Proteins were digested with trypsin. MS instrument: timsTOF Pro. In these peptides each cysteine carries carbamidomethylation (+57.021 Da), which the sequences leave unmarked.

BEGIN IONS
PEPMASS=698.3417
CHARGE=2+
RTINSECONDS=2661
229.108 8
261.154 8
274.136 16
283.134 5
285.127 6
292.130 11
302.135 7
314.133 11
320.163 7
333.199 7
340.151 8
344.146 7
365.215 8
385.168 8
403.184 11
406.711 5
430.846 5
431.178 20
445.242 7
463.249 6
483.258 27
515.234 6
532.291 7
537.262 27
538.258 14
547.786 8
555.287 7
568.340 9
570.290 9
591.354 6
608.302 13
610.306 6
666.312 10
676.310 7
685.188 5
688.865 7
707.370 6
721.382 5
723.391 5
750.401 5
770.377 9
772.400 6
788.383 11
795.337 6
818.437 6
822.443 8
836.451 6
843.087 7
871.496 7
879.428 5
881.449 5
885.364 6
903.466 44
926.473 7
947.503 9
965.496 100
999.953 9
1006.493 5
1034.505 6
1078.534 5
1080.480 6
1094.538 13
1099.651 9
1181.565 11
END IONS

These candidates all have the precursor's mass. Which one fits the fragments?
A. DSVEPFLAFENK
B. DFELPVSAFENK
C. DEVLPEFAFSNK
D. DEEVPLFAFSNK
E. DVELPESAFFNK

A, i.e. DSVEPFLAFENK. Ion matches (b and y): 12 for A, 5 for B, 2 for C, 1 for D and 4 for E.

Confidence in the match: secure, 99%
Marked peaks: y2 = 261.154, a3 = 274.136, b3 = 302.135, a4 = 403.184, b4 = 431.178, y8++ = 483.258, y4 = 537.262, y9++ = 547.786, y5 = 608.302, y6 = 721.382, b7-H2O = 770.377, b7 = 788.383, y8-H2O = 947.503, y8 = 965.496, b9 = 1006.493, y9 = 1094.538